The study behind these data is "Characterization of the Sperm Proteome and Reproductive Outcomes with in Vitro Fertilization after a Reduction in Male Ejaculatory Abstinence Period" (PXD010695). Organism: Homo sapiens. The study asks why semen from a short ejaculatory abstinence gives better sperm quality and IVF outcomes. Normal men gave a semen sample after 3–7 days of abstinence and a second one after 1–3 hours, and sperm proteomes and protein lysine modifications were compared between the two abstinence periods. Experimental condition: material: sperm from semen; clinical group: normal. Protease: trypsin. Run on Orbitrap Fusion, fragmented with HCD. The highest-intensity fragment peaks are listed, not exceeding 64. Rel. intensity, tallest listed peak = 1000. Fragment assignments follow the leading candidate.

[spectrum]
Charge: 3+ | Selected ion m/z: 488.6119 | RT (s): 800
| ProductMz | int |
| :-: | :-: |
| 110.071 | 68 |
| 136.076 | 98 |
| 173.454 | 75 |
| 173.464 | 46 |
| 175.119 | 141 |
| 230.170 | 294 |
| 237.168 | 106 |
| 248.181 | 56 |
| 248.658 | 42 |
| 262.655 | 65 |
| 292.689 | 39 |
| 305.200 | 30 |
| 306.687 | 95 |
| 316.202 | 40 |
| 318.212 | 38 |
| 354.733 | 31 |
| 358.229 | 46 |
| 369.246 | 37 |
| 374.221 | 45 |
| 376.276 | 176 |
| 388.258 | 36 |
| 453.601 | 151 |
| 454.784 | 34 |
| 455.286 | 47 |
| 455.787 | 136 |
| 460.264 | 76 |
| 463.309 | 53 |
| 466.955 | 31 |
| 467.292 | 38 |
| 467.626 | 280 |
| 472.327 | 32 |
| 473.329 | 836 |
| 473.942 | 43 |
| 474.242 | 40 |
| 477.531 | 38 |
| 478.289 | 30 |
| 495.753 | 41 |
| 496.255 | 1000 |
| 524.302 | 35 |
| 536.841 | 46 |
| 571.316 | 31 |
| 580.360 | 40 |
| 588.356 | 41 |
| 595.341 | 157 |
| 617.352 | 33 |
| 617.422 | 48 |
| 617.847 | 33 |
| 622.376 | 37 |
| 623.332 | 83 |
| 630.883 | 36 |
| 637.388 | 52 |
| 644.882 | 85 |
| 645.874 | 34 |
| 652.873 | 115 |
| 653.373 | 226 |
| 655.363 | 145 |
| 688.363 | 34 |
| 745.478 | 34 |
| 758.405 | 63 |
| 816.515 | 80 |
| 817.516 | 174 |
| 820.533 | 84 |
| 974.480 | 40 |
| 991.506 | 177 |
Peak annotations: y1 +K[+229.1629] at 376.276, y2 +P at 473.329, y2^2+ at 237.168, y3 +D at 588.356, b3^2+ +[+229.1629]-RPE at 306.687, b6 +YTD at 991.506, b6^2+ at 496.255, b3-NH3 at 595.341, b4-NH3 at 758.405, b6-NH3 at 974.480, Imm-Y at 136.076, cleaved tag at 230.170
Top candidate: [+229.1629]-RPEYTDPK[+229.1629]
Estimated probability: 0.95
Formula: C60[13C]8H108N14[15N]2O19
Intensity explained: 48%
Bond coverage: 4 of 7
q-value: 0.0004
From protein: B9 domain-containing protein 1 (B9D1, Q9UPM9)
Organism: Homo sapiens